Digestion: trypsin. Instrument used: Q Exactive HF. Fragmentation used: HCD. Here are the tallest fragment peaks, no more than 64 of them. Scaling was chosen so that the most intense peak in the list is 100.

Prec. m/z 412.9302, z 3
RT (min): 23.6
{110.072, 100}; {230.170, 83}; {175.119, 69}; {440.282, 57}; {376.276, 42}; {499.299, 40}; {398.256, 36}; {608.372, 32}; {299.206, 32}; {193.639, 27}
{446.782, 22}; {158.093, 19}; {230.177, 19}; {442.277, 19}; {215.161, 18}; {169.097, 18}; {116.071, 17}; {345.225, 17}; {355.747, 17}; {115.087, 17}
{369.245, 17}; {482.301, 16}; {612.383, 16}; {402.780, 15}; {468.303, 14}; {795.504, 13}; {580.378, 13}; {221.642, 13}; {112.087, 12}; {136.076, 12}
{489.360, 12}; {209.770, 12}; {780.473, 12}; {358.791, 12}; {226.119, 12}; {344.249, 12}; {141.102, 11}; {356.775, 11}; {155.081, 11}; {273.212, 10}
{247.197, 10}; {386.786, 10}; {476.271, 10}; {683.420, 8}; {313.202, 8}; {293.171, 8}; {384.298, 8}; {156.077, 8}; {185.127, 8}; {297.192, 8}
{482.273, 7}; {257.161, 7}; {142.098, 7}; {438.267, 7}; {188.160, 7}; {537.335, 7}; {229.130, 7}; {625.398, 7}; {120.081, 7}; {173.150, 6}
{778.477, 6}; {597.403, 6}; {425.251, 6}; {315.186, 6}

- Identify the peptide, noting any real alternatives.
  (tmt)-RAPALGPAVR
ID confidence: 99%

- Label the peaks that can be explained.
  immonium R-NH3	112.087
internal AP-CO	141.102
internal GP	155.081
y(1)-NH3+	158.093
internal AP	169.097
y(1)+	175.119
internal AL	185.127
b(1)++	193.639
y(4)++	221.642
internal GPA	226.119
tag ion	230.170
y(2)-NH3+	257.161
b(4)++	313.202
y(3)+	345.225
b(6)++	398.256
y(4)-NH3+	425.251
b(7)-NH3++	438.267
b(2)-NH3+	440.282
y(4)+	442.277
b(7)++	446.782
y(5)-NH3+	482.273
b(8)++	482.301
y(5)+	499.299
b(3)-NH3+	537.335
a(4)+	597.403
b(4)-NH3+	608.372
y(6)+	612.383
b(4)+	625.398
y(7)+	683.420
b(6)-NH3+	778.477
y(8)+	780.473
b(6)+	795.504